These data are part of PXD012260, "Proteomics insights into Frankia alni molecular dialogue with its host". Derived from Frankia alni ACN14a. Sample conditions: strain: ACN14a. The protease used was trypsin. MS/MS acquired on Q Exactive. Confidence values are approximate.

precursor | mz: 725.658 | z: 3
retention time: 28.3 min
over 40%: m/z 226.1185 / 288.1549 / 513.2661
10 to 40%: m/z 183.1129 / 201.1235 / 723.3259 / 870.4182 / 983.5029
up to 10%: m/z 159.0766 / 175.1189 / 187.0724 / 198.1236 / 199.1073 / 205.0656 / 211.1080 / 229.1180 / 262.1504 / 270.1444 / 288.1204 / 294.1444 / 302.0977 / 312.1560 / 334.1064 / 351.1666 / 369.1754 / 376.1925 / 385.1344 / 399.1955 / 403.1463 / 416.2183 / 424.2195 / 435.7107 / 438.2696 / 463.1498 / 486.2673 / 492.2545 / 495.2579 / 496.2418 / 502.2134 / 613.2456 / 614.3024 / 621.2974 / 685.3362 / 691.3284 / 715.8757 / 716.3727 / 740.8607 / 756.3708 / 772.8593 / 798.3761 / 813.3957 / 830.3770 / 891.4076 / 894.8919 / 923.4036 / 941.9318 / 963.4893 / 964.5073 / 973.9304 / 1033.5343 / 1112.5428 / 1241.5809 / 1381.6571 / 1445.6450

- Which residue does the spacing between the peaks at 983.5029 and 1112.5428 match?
  The gap is 129.0399, which matches glutamate (E), residue mass 129.0426.

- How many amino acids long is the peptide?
  Residue count: 21.

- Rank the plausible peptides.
  EVTGEDVGM[+15.9949]EELGGAATHNSR
Confidence: very high
Also possible: none

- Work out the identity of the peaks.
  175.12 (y_1) | 201.12 (a_2) | 211.11 (b_2-H2O) | 229.12 (b_2) | 262.15 (y_2) | 288.12 (int TGE) | 302.10 (int GED) | 312.16 (b_3-H2O) | 334.11 (int GM[+15.9949]E) | 369.18 (b_4-H2O) | 376.19 (y_3) | 403.15 (int TGED) | 435.71 (y_9(2+)) | 463.15 (int GM[+15.9949]EE) | 492.25 (y_10(2+)) | 613.25 (b_6-H2O) | 614.30 (y_5) | 621.30 (y_12(2+)) | 685.34 (y_6) | 691.33 (y_14-CH4SO(2+)) | 723.33 (y_14(2+)) | 740.86 (y_15-CH4SO(2+)) | 756.37 (y_7) | 772.86 (y_15(2+)) | 798.38 (y_16-CH4SO(2+)) | 813.40 (y_8) | 830.38 (y_16(2+)) | 870.42 (y_9) | 891.41 (y_18-CH4SO(2+)) | 894.89 (y_17(2+)) | 923.40 (y_18(2+)) | 941.93 (y_19-CH4SO(2+)) | 973.93 (y_19(2+)) | 983.50 (y_10) | 1112.54 (y_11) | 1241.58 (y_12) | 1445.65 (y_14)

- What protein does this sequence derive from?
  Propionyl-CoA carboxylase beta chain (PCCase) (Propanoyl-CoA:carbon dioxide ligase) (pcc, Q0RRE6), residues 168 to 188.